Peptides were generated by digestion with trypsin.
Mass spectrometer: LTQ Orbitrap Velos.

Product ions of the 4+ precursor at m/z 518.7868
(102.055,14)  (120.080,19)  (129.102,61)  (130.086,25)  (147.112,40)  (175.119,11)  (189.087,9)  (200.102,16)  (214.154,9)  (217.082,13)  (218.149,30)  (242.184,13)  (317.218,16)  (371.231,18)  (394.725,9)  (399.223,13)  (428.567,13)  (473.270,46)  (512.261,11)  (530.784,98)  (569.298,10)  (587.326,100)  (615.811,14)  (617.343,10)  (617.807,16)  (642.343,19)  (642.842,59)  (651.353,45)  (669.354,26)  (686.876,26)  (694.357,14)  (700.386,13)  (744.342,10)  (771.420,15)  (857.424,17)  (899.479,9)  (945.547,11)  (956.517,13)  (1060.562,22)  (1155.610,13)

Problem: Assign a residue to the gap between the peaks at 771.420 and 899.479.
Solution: The two peaks differ by 128.059; this matches glutamine (Q), residue mass 128.059.

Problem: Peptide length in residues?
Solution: Peptide length = 18 residues.

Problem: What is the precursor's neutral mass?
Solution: Taking the proton mass 1.00728 off the m/z and then multiplying by 4 gives 2071.118 Da.

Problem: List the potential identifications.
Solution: IKELSEAQIDTLREEVAK 0.99

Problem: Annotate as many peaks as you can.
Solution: imm(E) 102.055 | y_1-H2O 129.102 | y_1-NH3 130.086 | y_1 147.112 | int(SE-CO) 189.087 | int(AQ) 200.102 | int(SE) 217.082 | y_2 218.149 | b_2 242.184 | y_3 317.218 | b_3 371.231 | y_8²⁺ 473.270 | y_9²⁺ 530.784 | y_10²⁺ 587.326 | y_11-H2O²⁺ 642.343 | y_11-NH3²⁺ 642.842 | y_11²⁺ 651.353 | y_12²⁺ 686.876 | b_6 700.386 | b_7 771.420 | b_8 899.479 | y_8 945.547 | y_9 1060.562